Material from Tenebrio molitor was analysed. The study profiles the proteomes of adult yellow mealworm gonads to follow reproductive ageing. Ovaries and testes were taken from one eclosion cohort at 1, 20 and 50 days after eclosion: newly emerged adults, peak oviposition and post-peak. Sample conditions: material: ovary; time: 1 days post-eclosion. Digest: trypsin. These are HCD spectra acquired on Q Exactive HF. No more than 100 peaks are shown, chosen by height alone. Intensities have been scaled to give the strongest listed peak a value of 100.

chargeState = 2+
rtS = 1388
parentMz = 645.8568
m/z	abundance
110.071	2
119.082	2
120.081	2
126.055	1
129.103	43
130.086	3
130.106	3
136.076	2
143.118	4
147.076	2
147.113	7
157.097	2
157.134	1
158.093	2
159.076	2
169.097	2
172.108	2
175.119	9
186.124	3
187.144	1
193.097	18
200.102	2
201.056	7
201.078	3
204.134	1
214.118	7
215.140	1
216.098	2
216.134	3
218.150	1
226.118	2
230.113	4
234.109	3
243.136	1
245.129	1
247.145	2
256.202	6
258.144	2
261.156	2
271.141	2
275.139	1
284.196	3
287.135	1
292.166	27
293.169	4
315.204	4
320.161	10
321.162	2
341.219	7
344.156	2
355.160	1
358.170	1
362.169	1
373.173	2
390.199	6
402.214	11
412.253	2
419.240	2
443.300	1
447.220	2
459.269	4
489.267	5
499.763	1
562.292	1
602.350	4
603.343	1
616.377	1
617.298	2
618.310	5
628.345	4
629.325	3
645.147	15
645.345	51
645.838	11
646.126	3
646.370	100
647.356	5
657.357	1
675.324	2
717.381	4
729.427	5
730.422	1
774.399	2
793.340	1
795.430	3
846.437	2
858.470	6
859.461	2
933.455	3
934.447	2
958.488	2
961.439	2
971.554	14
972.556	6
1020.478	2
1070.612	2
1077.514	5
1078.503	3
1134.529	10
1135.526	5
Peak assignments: y1-18 = 129.103; a2 = 292.166; a1 = 193.097; y9 = 971.554; b2 = 320.161; y1 = 147.113; y9 13C = 972.556; y8 = 858.470; y7 = 729.427; y3 = 315.204; a2 13C = 293.169; y1-17 = 130.086; y1-18 13C = 130.106; imm. Y = 136.076; y10 = 1070.612; b2 13C = 321.162; y4 = 443.300; b4 = 562.292; y2 = 218.150; int AQS = 287.135
Candidate: (cam)-YVIEAQSKPAK, probability 80%; alternatively anything else, probability 20%